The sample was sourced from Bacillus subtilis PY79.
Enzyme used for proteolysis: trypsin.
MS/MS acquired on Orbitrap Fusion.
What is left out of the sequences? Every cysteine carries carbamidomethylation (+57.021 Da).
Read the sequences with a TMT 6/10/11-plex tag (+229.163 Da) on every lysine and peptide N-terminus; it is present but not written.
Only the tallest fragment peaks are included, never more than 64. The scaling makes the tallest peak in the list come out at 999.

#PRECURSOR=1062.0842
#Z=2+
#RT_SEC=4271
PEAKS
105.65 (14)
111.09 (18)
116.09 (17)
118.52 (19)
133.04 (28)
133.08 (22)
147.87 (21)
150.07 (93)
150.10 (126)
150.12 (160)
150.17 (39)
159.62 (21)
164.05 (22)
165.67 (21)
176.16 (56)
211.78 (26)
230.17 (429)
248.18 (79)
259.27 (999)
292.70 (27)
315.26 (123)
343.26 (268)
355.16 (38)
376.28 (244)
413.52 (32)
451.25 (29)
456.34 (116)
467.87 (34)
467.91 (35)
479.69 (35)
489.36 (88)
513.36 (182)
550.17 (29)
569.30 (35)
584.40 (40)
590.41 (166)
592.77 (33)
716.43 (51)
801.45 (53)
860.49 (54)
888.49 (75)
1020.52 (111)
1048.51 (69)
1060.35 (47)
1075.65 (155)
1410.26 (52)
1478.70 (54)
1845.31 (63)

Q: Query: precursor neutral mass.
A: 2122.154 Da, i.e. (m/z − 1.00728) × 2.

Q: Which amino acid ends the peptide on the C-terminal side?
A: K (lysine).

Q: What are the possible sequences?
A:
1. LLGACGSCPSSTITLK [0.99]

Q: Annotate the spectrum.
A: 133.04 = immonium C(cam), 230.17 = tag ion, 315.26 = a1, 343.26 = b1, 376.28 = y1, 456.34 = b2, 489.36 = y2, 513.36 = b3, 584.40 = b4, 590.41 = y3, 801.45 = b6, 860.49 = a7, 888.49 = b7, 1020.52 = a8, 1048.51 = b8, 1075.65 = y8

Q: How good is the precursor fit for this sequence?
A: The calculated value is m/z 1062.0839, and the resulting error is +0.3 ppm.

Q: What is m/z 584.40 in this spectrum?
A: m/z 584.40 is assigned as b4, that is, the first 4 residues (LLGA), charge 1+.